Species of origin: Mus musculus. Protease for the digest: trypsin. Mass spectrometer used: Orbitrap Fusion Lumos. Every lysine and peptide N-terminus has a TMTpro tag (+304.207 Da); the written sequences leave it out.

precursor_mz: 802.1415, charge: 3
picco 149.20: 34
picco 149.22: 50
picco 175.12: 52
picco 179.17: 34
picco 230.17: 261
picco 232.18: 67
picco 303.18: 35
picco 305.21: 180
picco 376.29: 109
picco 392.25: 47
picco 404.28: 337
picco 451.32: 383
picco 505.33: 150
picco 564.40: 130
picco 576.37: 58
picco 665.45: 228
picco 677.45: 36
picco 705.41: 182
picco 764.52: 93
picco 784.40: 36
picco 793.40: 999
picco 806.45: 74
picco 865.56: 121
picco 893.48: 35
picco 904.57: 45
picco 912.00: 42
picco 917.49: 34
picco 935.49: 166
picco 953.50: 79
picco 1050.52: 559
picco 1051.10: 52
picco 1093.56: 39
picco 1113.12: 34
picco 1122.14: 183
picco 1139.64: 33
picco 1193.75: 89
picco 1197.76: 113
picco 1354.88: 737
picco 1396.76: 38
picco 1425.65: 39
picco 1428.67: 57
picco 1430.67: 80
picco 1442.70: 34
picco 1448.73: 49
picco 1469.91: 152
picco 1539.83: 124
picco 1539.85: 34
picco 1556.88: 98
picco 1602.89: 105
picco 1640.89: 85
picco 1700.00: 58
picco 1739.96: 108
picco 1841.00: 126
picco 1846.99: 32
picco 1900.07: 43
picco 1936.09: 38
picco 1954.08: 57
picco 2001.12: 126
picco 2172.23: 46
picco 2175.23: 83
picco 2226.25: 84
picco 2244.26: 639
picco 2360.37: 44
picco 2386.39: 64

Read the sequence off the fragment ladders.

The precursor sits at m/z 802.1415 with charge 3+, so the neutral mass is 2403.403 Da.

Stepping through the y ions from the C-terminus, beginning from water plus a proton (19.018):
y1 451.32: +432.30 = K(+304.21)
y2 564.40: +113.08 = L/I
y3 665.45: +101.05 = T
y4 764.52: +99.07 = V
y5 865.56: +101.04 = T
y7 1354.88: +489.32 = tentatively G + K(+304.21), order unknown
y8 1469.91: +115.03 = possibly D
y10 1700.00: +230.09 = tentatively E + T, or M + V, order unknown
y12 1900.07: +200.07 = tentatively A + E, or C + P, order unknown
y13 2001.12: +101.05 = T
From the final y ion to the full peptide (MH+): 403.29 = V with the terminal +304.21

b ions in order from the N-terminus, measured from a proton (1.007):
b1 404.28: +403.27 = V with the terminal +304.21
b2 505.33: +101.05 = T
b3 576.37: +71.04 = A
b4 705.41: +129.04 = E
b5 806.45: +101.04 = T
b6 935.49: +129.04 = E
b7 1050.52: +115.03 = possibly D
b9 1539.85: +489.33 = tentatively G + K(+304.21), order unknown
b10 1640.89: +101.04 = T
b11 1739.96: +99.07 = V
b12 1841.00: +101.04 = T
b13 1954.08: +113.08 = L/I
Step from the last b ion to MH+ less water: 432.32 = K(+304.21)

These singly charged ions give only part of the sequence: VTAETE<115.03><489.33>TVTLK. Leu and Ile weigh the same, so both are written L.

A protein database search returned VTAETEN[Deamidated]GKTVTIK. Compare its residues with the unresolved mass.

115.03 = N[Deamidated] (calculated 115.027)
489.33 = GK[TMTpro] (calculated 489.324)
Total: 2403.404 Da calculated, 2403.403 Da from the precursor.

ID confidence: near certain, 99%
Fragment matches:
mz,ion
305.21,intact tag
376.29,a1
404.28,b1
451.32,y1
505.33,b2
564.40,y2
576.37,b3
665.45,y3
705.41,b4
764.52,y4
806.45,b5
865.56,y5
912.00,b12-18^2+
917.49,b6-18
935.49,b6
1050.52,b7
1354.88,y7
1469.91,y8
1539.85,b9
1640.89,b10
1700.00,y10
1739.96,b11
1841.00,b12
1900.07,y12
1936.09,b13-18
1954.08,b13
2001.12,y13